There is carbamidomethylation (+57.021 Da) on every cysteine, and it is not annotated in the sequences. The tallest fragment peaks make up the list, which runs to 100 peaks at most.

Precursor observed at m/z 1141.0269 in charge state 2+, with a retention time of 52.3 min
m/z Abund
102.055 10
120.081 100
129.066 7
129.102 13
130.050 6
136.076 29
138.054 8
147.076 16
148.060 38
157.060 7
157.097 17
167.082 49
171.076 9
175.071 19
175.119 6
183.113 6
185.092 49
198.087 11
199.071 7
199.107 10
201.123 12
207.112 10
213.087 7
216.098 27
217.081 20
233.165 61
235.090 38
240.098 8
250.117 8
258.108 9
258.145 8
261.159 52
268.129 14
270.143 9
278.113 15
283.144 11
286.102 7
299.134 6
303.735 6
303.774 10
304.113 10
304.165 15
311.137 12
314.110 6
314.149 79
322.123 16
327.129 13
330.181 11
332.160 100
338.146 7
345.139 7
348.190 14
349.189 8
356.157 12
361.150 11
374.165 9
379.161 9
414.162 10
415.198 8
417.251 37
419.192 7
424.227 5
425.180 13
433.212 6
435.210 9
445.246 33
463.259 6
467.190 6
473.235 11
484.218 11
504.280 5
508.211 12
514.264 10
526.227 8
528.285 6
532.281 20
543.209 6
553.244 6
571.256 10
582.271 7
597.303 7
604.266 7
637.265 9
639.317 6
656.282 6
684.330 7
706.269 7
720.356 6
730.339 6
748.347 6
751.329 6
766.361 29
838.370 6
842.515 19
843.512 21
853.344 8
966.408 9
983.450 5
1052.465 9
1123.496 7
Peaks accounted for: y1 (148.06) | y2 (235.09) | y3 (322.12) | y4 (435.21) | y5 (582.27) | y7 (766.36) | b2 (261.16) | b3 (424.23) | b5 (639.32) | b9 (983.45) | y1-H2O (130.05) | y2-H2O (217.08) | y3-H2O (304.11) | y7-H2O (748.35) | b6-NH3 (751.33) | b7-NH3 (838.37) | b9-NH3 (966.41) | b10-H2O (1052.47) | b11-H2O (1123.50) | a2 (233.17) | internal-SGA-H2O (198.09) | internal-SGA (216.10) | internal-SAV (258.15) | internal-PSF-H2O (314.15) | internal-NTE-H2O (327.13) | internal-SFI-H2O (330.18) | internal-PSF (332.16) | internal-NTE (345.14) | internal-SFI (348.19) | internal-YNT-H2O (361.15) | internal-YNT (379.16) | internal-FYN (425.18) | internal-PSFI (445.25) | internal-FYNT (526.23) | Imm-E (102.06) | Imm-F (120.08) | Imm-Y (136.08)
Match: IFYNTESGASAVSSTPSFISSE - 0.90
Monoisotopic mass: 2280.0434 Da
Precursor mass error: -1.8 ppm
Matched intensity: 54%
Cleavages seen: 10 of 21
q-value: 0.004
Protein: Proteasome subunit beta (Prosbeta1, Q95SA6)
Order not shown by the fragments: I1-F2, N4-T5, E6-A9, S10-T15, P16-S17

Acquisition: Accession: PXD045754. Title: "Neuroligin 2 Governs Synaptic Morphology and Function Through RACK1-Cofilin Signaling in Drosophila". Source species: Drosophila melanogaster. The sample: extract: affinity pull-down. enzyme=trypsin. Instrument = Q Exactive; fragmentation = HCD.